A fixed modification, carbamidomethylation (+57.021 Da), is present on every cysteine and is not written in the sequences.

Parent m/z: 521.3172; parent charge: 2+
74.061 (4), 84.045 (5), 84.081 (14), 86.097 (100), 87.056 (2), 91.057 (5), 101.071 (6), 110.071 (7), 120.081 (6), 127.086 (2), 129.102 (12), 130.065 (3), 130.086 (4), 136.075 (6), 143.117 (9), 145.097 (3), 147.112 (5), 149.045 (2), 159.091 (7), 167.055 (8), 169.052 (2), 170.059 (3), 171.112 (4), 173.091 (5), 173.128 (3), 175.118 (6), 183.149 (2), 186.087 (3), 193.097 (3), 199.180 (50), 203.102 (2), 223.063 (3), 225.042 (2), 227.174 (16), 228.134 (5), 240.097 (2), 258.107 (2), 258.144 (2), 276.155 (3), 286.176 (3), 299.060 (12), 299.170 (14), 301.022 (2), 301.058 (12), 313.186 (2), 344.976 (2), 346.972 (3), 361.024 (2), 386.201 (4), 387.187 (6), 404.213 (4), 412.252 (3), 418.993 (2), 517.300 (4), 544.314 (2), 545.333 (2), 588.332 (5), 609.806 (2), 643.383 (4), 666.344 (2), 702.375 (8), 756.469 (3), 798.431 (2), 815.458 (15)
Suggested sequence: LILNALQEK
Confidence: 99%
Modifications: none
Error: -3.0 ppm
Matched intensity: 67%
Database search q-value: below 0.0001
Source protein: Ribonuclease (rnhC, A0A0K2G8L7)
Position in protein: 120-128
Order not shown by the fragments: none
Fragment annotation:
mz,ion
84.05,E-H2O immonium
84.08,K-NH3 immonium
86.10,L/I immonium
87.06,N immonium
101.07,Q immonium
129.10,y1-H2O
130.09,y1-NH3
147.11,y1
186.09,internal NA
199.18,a2
227.17,b2
228.13,internal LN
240.10,internal QE-H2O
258.11,internal QE
258.14,y2-H2O
276.16,y2
299.17,internal LNA
313.19,internal ALQ
386.20,y3-H2O
387.19,y3-NH3
404.21,y3
412.25,internal ILNA
517.30,y4
588.33,y5
702.38,y6
798.43,y7-NH3
815.46,y7
Probably co-isolated: TALIVANALR/2 at m/z 521.32, with b2 173.09, y1 175.12, b3 286.18, y5 544.31, y6 643.38, y7 756.47

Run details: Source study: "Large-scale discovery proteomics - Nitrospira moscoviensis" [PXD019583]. The specimen is from Nitrospira moscoviensis. Sample conditions: run type: fraction series; strain: M-1; genome: NZ_CP011801.1; material: cells; medium: NOB mineral salts medium with nitrite; setting: membrane bioreactor, steady state; extract: soluble protein fraction, high pH reversed-phase fractionated; fraction: high pH fraction 6. Digestion protease: trypsin. Mass spectrometer used: Q Exactive.